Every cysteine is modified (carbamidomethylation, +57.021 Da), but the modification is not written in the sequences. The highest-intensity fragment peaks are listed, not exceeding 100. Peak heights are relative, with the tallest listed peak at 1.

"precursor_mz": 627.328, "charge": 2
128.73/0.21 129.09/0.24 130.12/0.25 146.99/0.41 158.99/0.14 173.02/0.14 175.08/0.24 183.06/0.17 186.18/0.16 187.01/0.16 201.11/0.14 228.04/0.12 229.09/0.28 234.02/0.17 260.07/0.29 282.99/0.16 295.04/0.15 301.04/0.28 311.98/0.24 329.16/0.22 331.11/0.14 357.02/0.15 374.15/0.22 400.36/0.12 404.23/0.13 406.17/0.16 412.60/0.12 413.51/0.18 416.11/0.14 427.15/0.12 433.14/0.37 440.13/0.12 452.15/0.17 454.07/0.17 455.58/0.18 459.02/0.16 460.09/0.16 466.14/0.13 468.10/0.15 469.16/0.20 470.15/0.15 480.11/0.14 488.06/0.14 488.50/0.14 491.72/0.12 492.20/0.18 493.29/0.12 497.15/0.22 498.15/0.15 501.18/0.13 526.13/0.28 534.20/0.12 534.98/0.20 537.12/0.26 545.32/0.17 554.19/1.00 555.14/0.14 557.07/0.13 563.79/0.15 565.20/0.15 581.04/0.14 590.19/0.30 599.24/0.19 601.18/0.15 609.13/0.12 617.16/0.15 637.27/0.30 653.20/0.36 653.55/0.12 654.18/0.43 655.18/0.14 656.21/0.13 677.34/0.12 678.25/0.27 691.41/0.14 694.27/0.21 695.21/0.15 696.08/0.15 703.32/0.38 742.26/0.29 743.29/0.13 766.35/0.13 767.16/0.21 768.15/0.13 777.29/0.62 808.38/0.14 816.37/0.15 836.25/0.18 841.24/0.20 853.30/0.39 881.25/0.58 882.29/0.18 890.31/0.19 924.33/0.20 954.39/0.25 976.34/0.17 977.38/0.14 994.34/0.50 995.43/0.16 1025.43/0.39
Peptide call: GEDSHQLNLLK
Match confidence: 99%
Runners-up: none in contention
Matched intensity: 25%; Backbone bonds with an ion: 8 of 10; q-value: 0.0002; Taxon: Trichodesmium erythraeum; Neutral mass: 1252.641 Da; Order taken from the database: G1-E2, D3-S4
Identified fragments: 554.19 (b10++), 881.25 (b8), 994.34 (b9), 654.18 (b6), 146.99 (y1), 433.14 (y7++), 260.07 (y2), 526.13 (b5), 767.16 (b7), 882.29 (b8 isotope), 976.34 (b9-H2O), 995.43 (b9 isotope), 187.01 (b2), 158.99 (a2), 655.18 (b6 isotope), 768.15 (b7 isotope)

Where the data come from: Sample organism: Trichodesmium erythraeum IMS101. Conditions of this sample: strain: IMS101. Proteolysis was carried out with trypsin. The spectra were recorded on Orbitrap Fusion. Fragment tolerance: 0.5 m/z.